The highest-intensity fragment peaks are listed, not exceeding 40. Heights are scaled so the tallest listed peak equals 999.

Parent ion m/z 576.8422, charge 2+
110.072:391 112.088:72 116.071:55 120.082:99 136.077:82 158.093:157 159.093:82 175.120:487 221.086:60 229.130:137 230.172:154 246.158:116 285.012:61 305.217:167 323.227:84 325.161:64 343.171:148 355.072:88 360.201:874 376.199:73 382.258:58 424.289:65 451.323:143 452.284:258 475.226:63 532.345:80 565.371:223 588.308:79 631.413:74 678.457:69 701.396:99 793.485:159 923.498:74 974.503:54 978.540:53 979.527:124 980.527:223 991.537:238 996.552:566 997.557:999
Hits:
* (tmtpro)-FLLDNAR 0.99
Modified residues: a TMTpro tag on the N-terminus
Elemental formula: C46[13C]7H86N12[15N]2O14
Precursor mass error: +6.5 ppm
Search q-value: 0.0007
Taxon: Mus musculus
Explained peaks:
immonium R-NH3 112.088
immonium F 120.082
y1-NH3 158.093
y1 175.120
y2-NH3 229.130
y2 246.158
intact tag 305.217
y3-NH3 343.171
y3 360.201
a1 424.289
b1 452.284
y4 475.226
b2 565.371
y5 588.308
b3 678.457
y6 701.396
b4 793.485

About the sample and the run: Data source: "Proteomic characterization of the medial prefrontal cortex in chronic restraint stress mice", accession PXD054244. Derived from Mus musculus. Conditions of this sample: material: medial prefrontal cortex. Digestion protease: trypsin. Run on Orbitrap Fusion Lumos.